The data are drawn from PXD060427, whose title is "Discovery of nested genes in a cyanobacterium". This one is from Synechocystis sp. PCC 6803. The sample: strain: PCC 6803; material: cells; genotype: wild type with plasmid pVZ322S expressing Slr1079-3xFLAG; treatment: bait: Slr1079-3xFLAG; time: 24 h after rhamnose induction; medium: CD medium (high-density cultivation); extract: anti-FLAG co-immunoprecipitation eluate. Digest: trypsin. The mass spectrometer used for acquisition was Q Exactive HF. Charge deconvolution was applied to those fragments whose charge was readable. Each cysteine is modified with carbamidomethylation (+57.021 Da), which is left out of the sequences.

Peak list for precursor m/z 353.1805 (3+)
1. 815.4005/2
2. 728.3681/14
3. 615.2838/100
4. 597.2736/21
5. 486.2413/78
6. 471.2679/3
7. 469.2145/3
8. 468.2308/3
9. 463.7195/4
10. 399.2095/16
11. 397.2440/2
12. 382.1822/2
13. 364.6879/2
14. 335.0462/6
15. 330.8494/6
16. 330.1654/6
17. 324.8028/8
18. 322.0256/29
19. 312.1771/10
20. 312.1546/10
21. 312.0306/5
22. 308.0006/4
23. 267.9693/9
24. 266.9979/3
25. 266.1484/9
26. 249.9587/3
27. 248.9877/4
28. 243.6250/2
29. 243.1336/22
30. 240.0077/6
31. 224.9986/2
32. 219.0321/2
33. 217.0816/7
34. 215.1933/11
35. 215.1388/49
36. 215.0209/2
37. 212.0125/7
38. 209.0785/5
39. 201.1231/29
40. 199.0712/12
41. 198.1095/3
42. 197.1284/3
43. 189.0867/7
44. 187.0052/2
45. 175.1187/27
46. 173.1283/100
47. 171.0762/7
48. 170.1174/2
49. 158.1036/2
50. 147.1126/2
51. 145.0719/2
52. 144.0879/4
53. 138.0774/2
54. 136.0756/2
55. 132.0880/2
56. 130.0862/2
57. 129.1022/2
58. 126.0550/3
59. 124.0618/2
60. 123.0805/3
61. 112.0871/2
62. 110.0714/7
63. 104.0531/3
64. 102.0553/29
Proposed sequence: LESLESSHR, probability 0.99
Calculated monoisotopic mass: 1056.5200 Da | Precursor error: -0.3 ppm | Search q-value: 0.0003 | Source protein: Sll1665 protein (sll1665, P72805) | Precursor neutral mass: 1056.520 Da | Residues whose order the peaks leave open: L1-E2
Ions assigned: 102.0553 is Imm-E; 110.0714 is Imm-H; 112.0871 is Imm-R-17; 173.1283 is int. SL-28; 175.1187 is y1; 189.0867 is int. ES-28; 199.0712 is int. ES-18; 201.1231 is int. SL; 215.1388 is a2; 217.0816 is int. ES; 243.1336 is b2; 243.6250 is y4^2; 312.1546 is b3-18; 312.1771 is y2; 330.1654 is b3; 364.6879 is y6^2; 382.1822 is y3-17; 399.2095 is y3; 463.7195 is y8-18^2; 468.2308 is y4-18; 469.2145 is y4-17; 486.2413 is y4; 597.2736 is y5-18; 615.2838 is y5; 728.3681 is y6; 815.4005 is y7